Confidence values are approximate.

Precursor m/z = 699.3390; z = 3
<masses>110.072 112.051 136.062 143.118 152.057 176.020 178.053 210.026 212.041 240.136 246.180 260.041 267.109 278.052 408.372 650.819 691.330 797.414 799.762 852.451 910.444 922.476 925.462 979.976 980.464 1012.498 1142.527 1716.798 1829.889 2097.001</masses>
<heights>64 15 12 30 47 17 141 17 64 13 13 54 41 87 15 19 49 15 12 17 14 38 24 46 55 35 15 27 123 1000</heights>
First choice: HELANDRQLLEEESREQ - 60%
Fragment matches:
| m/z | ion |
|---|---|
| 110.072 | Imm-H |
| 267.109 | b2 |
| 979.976 | y16^2 |
| 1716.798 | y14 |
| 1829.889 | y15 |

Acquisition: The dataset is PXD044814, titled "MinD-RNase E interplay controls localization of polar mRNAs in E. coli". The sample material stems from Escherichia coli. The study asks which proteins localize E. coli mRNAs to the cell poles. Polar transcripts tagged with MS2 binding sites, or an untagged binding-site control, were expressed in a minicell-producing strain. Proteins bound to MS2-GFP were pulled down from purified minicells with anti-GFP and identified by LC-MS/MS. Sample details: strain: chi1488 (minicell-producing); material: minicells (cell poles); extract: anti-GFP pull-down of MS2-GFP-bound RNA, on-bead tryptic digest. Digestion enzyme: trypsin. The data come from Q Exactive Plus. Multiply charged fragments may be listed at their singly charged m/z, since the data were charge-deconvoluted.